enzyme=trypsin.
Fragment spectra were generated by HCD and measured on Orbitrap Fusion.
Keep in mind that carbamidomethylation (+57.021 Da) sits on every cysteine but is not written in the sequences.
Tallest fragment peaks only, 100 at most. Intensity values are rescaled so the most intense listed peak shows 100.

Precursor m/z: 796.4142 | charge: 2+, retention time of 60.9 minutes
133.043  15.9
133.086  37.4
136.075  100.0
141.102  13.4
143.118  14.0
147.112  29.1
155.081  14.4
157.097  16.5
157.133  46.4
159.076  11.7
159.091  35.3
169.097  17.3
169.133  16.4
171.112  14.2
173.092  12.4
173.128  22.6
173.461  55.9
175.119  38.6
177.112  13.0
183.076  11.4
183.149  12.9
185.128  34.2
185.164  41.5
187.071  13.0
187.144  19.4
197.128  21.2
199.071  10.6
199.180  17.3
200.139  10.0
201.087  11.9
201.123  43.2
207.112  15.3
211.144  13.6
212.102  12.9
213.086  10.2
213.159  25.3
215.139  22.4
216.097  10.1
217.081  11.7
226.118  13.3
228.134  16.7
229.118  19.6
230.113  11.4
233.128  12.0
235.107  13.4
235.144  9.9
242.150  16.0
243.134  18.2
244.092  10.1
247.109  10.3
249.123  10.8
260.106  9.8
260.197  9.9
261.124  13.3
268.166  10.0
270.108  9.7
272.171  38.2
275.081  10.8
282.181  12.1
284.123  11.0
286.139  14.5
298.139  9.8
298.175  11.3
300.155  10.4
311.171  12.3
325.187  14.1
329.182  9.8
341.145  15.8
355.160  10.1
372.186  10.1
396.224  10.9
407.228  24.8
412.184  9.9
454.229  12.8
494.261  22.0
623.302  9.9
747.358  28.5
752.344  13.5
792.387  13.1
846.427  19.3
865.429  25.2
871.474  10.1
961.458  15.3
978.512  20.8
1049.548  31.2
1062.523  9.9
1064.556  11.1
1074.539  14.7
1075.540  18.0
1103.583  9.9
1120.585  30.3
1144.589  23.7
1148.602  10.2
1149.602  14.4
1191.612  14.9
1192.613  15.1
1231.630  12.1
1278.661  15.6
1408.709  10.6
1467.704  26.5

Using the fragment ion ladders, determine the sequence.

The precursor appears at m/z 796.4142 with charge 2+; its neutral mass is 1590.814 Da.

y series, C-terminal residue first, counted from water plus a proton (19.018):
y1 147.112: +128.094 = K
y3 407.228: +260.116 = possibly L/I + M(+15.99), or P + Y
y4 494.261: +87.033 = S
y5 623.302: +129.041 = E
y6 752.344: +129.042 = E
y7 865.429: +113.085 = L/I
y8 978.512: +113.083 = L/I
y9 1049.548: +71.036 = A
y10 1120.585: +71.037 = A
y11 1191.612: +71.027 = A
y12 1278.661: +87.049 = S
From the final y ion to the whole peptide (MH+): 313.16 = residues not identified by this step

Sequence with mass gaps: (313.16 Da)SAAALLEES(260.116 Da)K. Any L could be I.

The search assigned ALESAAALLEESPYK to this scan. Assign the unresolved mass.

313.16: ALE, 313.164 by calculation
260.116: PY, 260.116 by calculation
Calculated mass 1590.814 Da; observed 1590.814 Da.

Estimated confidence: firm
Assignments:
y1	147.11
y3	407.23
y4	494.26
y5	623.30
y6	752.34
y7	865.43
y8	978.51
y9	1049.55
y10	1120.59
y11	1191.61
y12	1278.66
b2	185.13
b5-18	454.23
a2	157.13
int SAA-18	212.10
int SAA	230.11
immonium Y	136.08
y11 iso1	1192.61